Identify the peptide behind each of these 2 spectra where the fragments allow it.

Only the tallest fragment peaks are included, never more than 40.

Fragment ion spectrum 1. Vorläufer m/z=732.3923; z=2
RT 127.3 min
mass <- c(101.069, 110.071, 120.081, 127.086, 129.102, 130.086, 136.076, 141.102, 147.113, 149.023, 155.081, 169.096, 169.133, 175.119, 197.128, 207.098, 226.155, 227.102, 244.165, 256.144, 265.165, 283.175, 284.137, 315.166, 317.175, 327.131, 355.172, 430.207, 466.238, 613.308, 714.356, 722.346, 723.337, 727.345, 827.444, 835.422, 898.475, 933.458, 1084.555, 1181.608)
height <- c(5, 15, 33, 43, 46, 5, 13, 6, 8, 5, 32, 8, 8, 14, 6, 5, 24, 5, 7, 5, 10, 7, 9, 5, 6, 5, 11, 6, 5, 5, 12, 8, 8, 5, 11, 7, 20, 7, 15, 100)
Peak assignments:
- 175.119: y1
- 466.238: y4
- 613.308: y5
- 714.356: y6
- 827.444: y7
- 898.475: y8
- 1084.555: y9
- 1181.608: y10
- 155.081: b2
- 283.175: b3
- 265.165: b3-H2O
- 127.086: a2
- 226.155: internal PK
- 256.144: internal PW-CO
- 284.137: internal PW
- 120.081: imm. F
Hits:
1) GPKPWALTFSFGR (99%)
Calculated mass: 1462.7721 Da
Precursor mass error: -1.4 ppm
Share of listed intensity explained: 62%
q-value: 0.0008
Source protein: Fructose-bisphosphate aldolase (P53442)
Residues the ladder does not order: G1-P2, S10-G12

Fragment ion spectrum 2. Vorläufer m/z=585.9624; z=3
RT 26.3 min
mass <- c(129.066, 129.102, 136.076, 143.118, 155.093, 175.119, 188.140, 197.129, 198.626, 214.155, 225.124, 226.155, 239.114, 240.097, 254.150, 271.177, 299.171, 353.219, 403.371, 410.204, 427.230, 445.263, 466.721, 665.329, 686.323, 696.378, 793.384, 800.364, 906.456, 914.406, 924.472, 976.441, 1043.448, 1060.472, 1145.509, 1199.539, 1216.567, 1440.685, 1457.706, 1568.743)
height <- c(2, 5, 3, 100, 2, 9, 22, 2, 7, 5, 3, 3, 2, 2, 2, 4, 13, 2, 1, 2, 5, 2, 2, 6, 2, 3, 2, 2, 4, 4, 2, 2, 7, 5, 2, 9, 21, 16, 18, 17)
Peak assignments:
- 175.119: y1
- 445.263: y3
- 1060.472: y8
- 1216.567: y10
- 665.329: y11(2+)
- 1457.706: y12
- 793.384: y13(2+)
- 299.171: b2
- 427.230: b3
- 686.323: y5-NH3
- 800.364: y6-NH3
- 914.406: y7-NH3
- 1043.448: y8-NH3
- 1199.539: y10-NH3
- 1440.685: y12-NH3
- 1568.743: y13-NH3
- 410.204: b3-NH3
- 143.118: a1
- 271.177: a2
Hits:
1) (cam)-LQQIGVENNEENRR (80%)

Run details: The biological material was derived from Schistosoma mansoni. The study maps the proteins of the esophagus and gut of adult Schistosoma mansoni to find vaccine candidates targeted by protective immunity. Dissected esophageal fragments and male heads were compared by shotgun proteomics with the posterior third of the male body, used as a reference proteome for relative quantification. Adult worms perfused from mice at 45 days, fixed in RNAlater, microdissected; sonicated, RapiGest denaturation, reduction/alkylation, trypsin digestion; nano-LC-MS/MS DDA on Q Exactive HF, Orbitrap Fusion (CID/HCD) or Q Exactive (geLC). Peptides were produced with trypsin as the protease.